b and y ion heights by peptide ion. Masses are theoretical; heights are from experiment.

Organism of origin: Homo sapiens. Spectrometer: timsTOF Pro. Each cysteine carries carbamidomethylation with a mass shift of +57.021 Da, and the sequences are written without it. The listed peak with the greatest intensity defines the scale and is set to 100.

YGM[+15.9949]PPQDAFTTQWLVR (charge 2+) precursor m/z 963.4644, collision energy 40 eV
BEGIN PEAKS
mass=1236.637, height=100 y10
mass=1121.610, height=85 y9
mass=1050.573, height=81 y8
mass=1023.424, height=37 b9
mass=903.505, height=78 y7
mass=876.356, height=34 b8
mass=805.319, height=70 b7
mass=701.409, height=82 y5
mass=573.351, height=81 y4
mass=465.180, height=100 b4
mass=368.127, height=73 b3
END PEAKS

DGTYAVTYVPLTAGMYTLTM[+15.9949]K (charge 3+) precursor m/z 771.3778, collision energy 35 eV
BEGIN PEAKS
mass=1342.675, height=14 y12
mass=1245.622, height=14 y11
mass=1132.538, height=50 y10
mass=1070.539, height=60 y19++
mass=1067.504, height=22 b10
mass=1031.490, height=53 y9
mass=970.452, height=62 b9
mass=960.453, height=53 y8
mass=903.431, height=9 y7
mass=871.383, height=46 b8
mass=772.391, height=100 y6
mass=708.320, height=56 b7
mass=671.841, height=96 y12++
mass=609.328, height=54 y5
mass=607.272, height=78 b6
mass=566.772, height=85 y10++
mass=516.249, height=8 y9++
mass=508.280, height=63 y4
mass=508.204, height=74 b5
mass=452.219, height=40 y7++
mass=437.167, height=52 b4
mass=395.196, height=39 y3
mass=274.103, height=82 b3
END PEAKS

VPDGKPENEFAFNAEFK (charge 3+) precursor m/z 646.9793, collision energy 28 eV
BEGIN PEAKS
mass=1442.659, height=23 y12
mass=1216.563, height=9 y10
mass=1184.558, height=20 b11
mass=1113.521, height=11 b10
mass=1102.520, height=24 y9
mass=973.478, height=16 y8
mass=966.453, height=11 b9
mass=920.431, height=100 y16++
mass=871.905, height=90 y15++
mass=837.410, height=14 b8
mass=826.409, height=71 y7
mass=823.378, height=31 b15++
mass=814.391, height=31 y14++
mass=785.880, height=10 y13++
mass=758.857, height=12 b14++
mass=755.372, height=67 y6
mass=723.367, height=12 b7
mass=723.338, height=2 b13++
mass=721.833, height=28 y12++
mass=666.317, height=12 b12++
mass=608.785, height=19 y10++
mass=608.304, height=40 y5
mass=592.783, height=33 b11++
mass=557.264, height=17 b10++
mass=551.764, height=20 y9++
mass=497.272, height=16 b5
mass=494.261, height=14 y4
mass=487.243, height=16 y8++
mass=483.730, height=26 b9++
mass=423.224, height=31 y3
mass=413.708, height=23 y7++
mass=378.190, height=24 y6++
mass=369.177, height=43 b4
mass=362.187, height=17 b7++
mass=312.155, height=18 b3
mass=304.656, height=24 y5++
mass=294.181, height=44 y2
mass=197.128, height=33 b2
END PEAKS

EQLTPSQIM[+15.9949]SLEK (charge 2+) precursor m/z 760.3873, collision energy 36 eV
BEGIN PEAKS
mass=1262.666, height=16 y11
mass=1149.582, height=25 y10
mass=1048.534, height=30 y9
mass=951.482, height=26 y8
mass=864.450, height=35 y7
mass=736.391, height=37 y6
mass=623.307, height=100 y5
mass=476.271, height=24 y4
mass=472.240, height=70 b4
mass=371.193, height=37 b3
mass=258.108, height=69 b2
END PEAKS

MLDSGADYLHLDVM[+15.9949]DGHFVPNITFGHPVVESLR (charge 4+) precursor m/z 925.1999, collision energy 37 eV
BEGIN PEAKS
mass=1172.522, height=51 b21++
mass=1003.534, height=58 y18++
mass=966.424, height=46 b9
mass=943.906, height=42 b17++
mass=906.494, height=78 y16++
mass=799.467, height=30 y7
mass=783.425, height=100 y14++
mass=621.336, height=73 y11++
mass=360.159, height=35 b3
END PEAKS

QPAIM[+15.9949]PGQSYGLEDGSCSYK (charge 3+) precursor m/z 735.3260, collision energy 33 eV
BEGIN PEAKS
mass=1365.563, height=38 y12
mass=1259.609, height=37 b12
mass=945.362, height=19 y8
mass=926.440, height=80 b9
mass=816.319, height=42 y7
mass=711.349, height=59 b7
mass=701.292, height=23 y6
mass=644.271, height=100 y5
mass=557.275, height=75 b5
mass=557.239, height=81 y4
END PEAKS

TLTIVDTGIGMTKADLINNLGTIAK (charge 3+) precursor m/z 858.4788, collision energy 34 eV
BEGIN PEAKS
mass=1214.162, height=20 b24++
mass=1180.149, height=44 y23++
mass=1171.668, height=17 y11
mass=1129.625, height=49 y22++
mass=1073.083, height=78 y21++
mass=1056.641, height=29 y10
mass=1043.067, height=80 b20++
mass=1023.549, height=100 y20++
mass=943.557, height=32 y9
mass=915.511, height=67 y18++
mass=914.519, height=29 b9
mass=887.001, height=50 y17++
mass=872.482, height=77 b17++
mass=830.473, height=78 y8
mass=830.459, height=39 y16++
mass=815.940, height=5 b16++
mass=801.948, height=60 y15++
mass=801.435, height=40 b8
mass=759.398, height=7 b15++
mass=744.414, height=27 b7
mass=736.428, height=73 y14++
mass=685.904, height=23 y13++
mass=643.366, height=74 b6
mass=602.387, height=48 y6
mass=528.824, height=84 y10++
mass=528.339, height=89 b5
mass=489.303, height=56 y5
mass=472.282, height=50 y9++
mass=432.282, height=46 y4
mass=429.271, height=96 b4
mass=331.234, height=20 y3
mass=316.187, height=91 b3
END PEAKS

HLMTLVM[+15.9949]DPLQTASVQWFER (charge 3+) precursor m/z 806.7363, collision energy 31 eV
BEGIN PEAKS
mass=1295.649, height=34 b11
mass=1251.612, height=42 y10
mass=1123.553, height=31 y9
mass=1122.545, height=93 b19++
mass=1084.529, height=66 y18++
mass=1054.506, height=34 b9
mass=1022.505, height=6 y8
mass=957.453, height=39 b8
mass=951.468, height=50 y7
mass=891.450, height=25 b16++
mass=864.436, height=39 y6
mass=777.886, height=51 b14++
mass=765.368, height=54 y5
mass=695.391, height=34 b6
mass=648.328, height=34 b11++
mass=637.309, height=74 y4
mass=626.309, height=61 y10++
mass=596.323, height=16 b5
mass=527.757, height=100 b9++
mass=511.756, height=34 y8++
END PEAKS